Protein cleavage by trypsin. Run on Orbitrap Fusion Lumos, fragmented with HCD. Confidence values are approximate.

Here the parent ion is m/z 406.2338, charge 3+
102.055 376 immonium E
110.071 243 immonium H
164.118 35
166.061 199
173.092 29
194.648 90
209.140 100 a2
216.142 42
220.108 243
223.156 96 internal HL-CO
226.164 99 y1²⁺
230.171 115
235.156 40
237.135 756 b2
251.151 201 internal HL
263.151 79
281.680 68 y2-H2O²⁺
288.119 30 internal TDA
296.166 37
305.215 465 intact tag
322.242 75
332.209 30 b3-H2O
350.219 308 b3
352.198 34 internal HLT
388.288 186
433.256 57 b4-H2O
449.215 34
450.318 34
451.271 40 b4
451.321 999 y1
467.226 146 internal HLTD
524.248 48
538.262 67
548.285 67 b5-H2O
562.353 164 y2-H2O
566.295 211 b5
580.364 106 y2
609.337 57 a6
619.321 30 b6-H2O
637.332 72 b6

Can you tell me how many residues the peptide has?
The peptide is 8 residues long.

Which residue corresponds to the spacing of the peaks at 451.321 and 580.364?
Gap of 129.043 observed, consistent with residue mass 129.043 for glutamate (E).

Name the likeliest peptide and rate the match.
VHLTDAEK[TMTpro] (confidence 99%)

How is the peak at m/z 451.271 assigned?
At m/z 451.271 the ion is b4, which denotes the first 4 residues (VHLT), charge 1+.